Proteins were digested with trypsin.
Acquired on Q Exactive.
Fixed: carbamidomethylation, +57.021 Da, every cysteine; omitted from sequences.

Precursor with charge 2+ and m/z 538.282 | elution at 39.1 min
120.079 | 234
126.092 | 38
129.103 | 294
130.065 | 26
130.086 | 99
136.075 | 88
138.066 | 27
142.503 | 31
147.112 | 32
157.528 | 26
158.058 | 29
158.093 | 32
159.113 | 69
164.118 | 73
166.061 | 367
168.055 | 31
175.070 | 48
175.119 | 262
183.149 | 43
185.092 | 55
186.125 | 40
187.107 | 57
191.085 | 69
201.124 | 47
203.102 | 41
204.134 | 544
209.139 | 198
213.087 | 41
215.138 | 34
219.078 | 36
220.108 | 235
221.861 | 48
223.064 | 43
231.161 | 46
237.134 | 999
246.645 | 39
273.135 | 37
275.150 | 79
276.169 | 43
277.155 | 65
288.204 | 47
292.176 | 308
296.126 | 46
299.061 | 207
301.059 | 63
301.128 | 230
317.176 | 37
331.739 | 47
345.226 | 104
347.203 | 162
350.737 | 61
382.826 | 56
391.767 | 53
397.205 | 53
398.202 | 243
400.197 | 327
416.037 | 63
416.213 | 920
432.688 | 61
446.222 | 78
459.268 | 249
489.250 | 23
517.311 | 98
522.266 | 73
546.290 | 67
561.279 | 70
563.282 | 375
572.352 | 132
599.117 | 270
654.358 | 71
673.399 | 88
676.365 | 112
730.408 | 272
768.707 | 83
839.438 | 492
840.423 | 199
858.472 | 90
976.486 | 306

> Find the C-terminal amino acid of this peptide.
The residue is lysine (K).

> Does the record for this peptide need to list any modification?
No reportable modification.

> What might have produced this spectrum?
VHYLFPDGK [secure]

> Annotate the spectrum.
mz,ion
237.13,b2
416.21,y4
204.13,y2
563.28,y5
400.20,b3
976.49,y8
129.10,y1-H2O
398.20,y4-H2O
120.08,immonium F
301.13,internal-HY
209.14,a2
676.37,y6
130.09,y1-NH3
136.08,immonium Y
561.28,internal-HYLF
277.16,internal-YL
187.11,y2-NH3
185.09,internal-PD-CO
213.09,internal-PD
186.13,y2-H2O
273.14,internal-HY-CO
147.11,y1

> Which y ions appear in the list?
y1, y2, y4, y5, y6 and y8.

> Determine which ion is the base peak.
At m/z 237.134 the ion is b2, which denotes the first 2 residues (VH), charge 1+.

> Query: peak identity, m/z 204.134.
The peak at m/z 204.134 is assigned to y2, which represents the last 2 residues (GK), charge 1+.

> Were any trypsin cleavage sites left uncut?
No.